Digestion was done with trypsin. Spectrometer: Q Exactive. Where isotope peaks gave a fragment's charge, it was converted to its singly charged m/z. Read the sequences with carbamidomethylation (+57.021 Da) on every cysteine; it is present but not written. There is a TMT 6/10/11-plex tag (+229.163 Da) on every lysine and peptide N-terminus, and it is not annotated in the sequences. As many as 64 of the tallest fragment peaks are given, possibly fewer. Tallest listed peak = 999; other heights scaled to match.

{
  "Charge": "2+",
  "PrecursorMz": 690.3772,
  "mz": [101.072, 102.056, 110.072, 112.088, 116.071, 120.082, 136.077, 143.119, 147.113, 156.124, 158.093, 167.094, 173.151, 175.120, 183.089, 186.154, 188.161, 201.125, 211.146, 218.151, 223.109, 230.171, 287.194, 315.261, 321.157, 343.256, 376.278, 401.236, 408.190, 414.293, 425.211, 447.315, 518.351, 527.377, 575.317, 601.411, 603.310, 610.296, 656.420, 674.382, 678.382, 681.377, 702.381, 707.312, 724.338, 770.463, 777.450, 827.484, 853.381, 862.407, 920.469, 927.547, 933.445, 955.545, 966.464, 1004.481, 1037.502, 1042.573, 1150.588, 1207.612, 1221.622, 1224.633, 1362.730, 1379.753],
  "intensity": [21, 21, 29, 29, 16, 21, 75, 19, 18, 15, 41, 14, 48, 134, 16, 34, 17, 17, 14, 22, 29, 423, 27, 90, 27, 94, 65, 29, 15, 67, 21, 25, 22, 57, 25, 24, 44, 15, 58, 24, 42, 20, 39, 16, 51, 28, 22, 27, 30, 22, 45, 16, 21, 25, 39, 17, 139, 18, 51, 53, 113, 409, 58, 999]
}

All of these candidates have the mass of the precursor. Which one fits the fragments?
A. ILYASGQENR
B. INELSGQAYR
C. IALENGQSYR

IALENGQSYR, listed as C.

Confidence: 0.99
Peak annotations:
101.07	immonium Q
102.06	immonium E
112.09	immonium R-17
136.08	immonium Y
158.09	y1-17
175.12	y1
230.17	whole tag
315.26	a1
321.16	y2-17
343.26	b1
408.19	y3-17
414.29	b2
425.21	y3
527.38	b3
610.30	y5
656.42	b4
681.38	parent-18(2+)
707.31	y6-17
724.34	y6
770.46	b5
827.48	b6
853.38	y7
927.55	a7
955.55	b7
966.46	y8
1037.50	y9
1042.57	b8
1379.75	parent